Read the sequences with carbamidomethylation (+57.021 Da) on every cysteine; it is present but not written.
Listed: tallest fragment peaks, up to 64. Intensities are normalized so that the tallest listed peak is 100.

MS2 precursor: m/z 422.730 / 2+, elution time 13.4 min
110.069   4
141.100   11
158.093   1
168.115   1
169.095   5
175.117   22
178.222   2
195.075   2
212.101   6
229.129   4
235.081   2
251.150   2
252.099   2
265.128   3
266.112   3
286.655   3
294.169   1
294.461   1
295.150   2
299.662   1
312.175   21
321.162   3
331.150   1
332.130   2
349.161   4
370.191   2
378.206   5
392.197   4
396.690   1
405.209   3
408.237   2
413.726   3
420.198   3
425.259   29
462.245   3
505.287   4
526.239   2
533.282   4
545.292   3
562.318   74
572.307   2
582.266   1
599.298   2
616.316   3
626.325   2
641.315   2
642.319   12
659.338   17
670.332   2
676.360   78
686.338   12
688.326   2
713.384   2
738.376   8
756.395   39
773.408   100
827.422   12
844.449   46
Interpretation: APNHLHR
Match probability: 99%
Mods: none
Elemental formula: C36H57N15O9
Calculated mass: 843.4464 Da
Backbone bonds with an ion: 6 of 6
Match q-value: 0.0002
Precursor neutral mass: 843.445 Da
Order taken from the database: none
Matched peaks: 110.069 imm(H); 141.100 a2; 158.093 y1-NH3; 169.095 b2; 175.117 y1; 212.101 int. PN; 251.150 int. HL; 265.128 b3-H2O; 266.112 b3-NH3; 295.150 y2-NH3; 312.175 y2; 349.161 int. PNH; 408.237 y3-NH3; 413.726 prec-H2O++; 420.198 b4; 425.259 y3; 462.245 int. PNHL; 505.287 a5; 533.282 b5; 545.292 y4-NH3; 562.318 y4; 599.298 int. PNHLH; 659.338 y5-NH3; 670.332 b6; 676.360 y5; 756.395 y6-NH3; 773.408 y6; 844.449 prec

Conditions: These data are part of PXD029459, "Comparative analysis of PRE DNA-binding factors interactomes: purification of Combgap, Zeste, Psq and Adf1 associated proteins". Source organism: Drosophila melanogaster. Recorded for this sample: strain: S2 cells; material: nuclear extract; extract: immunoprecipitation eluate. The proteins underwent trypsin digestion. The mass spectrometer was Orbitrap Fusion Lumos.